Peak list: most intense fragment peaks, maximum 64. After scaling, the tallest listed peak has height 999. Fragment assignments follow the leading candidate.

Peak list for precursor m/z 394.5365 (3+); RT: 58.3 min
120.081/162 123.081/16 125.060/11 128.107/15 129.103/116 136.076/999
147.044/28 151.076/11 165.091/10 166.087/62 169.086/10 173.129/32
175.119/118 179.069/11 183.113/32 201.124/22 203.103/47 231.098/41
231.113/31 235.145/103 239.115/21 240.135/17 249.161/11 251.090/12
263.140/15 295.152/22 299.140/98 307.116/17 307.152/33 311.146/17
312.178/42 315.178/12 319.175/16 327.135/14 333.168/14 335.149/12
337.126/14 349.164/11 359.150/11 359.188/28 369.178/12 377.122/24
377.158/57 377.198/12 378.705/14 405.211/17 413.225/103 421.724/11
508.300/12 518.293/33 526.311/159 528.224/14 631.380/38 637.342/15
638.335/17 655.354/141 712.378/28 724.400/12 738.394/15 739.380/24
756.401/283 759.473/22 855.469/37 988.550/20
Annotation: 175.119 (y1 +R) | 312.178 (y2 +H) | 413.225 (y3 +T) | 526.311 (y4 +L) | 655.354 (y5 +E) | 756.401 (y6 +T) | 378.705 (y6²⁺) | 855.469 (y7 +V) | 327.135 (b2 +YY) | 295.152 (y2-NH3) | 508.300 (y4-H2O) | 637.342 (y5-H2O) | 319.175 (y5-H2O²⁺) | 738.394 (y6-H2O) | 739.380 (y6-NH3) | 299.140 (a2) | 173.129 (internal VT-CO) | 183.113 (internal VT-H2O) | 201.124 (internal VT) | 203.103 (internal TE-CO) | 231.098 (internal TE) | 235.145 (internal YV-CO) | 239.115 (internal TH) | 263.140 (internal YV) | 136.076 (immonium Y)
Best candidate: YYVTELTHR
How sure: confident, 99%
Competing matches: none
Mods: none | Molecular formula: C54H80N14O16 | Theoretical neutral mass: 1180.5877 Da | Precursor error: -0.0 ppm | Explained intensity: 71% | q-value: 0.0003 | Order not fixed by the main ion series: none

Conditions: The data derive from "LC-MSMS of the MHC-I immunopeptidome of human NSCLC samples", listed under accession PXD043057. Derived from Homo sapiens. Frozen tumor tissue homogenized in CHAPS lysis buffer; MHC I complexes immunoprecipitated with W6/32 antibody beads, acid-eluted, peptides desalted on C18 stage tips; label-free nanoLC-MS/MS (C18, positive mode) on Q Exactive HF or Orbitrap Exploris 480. Sample conditions: material: lung tumor tissue; clinical group: non-small cell lung carcinoma; extract: MHC class I immunoprecipitation (W6/32), eluted peptides. The peptides were analyzed without enzymatic digestion.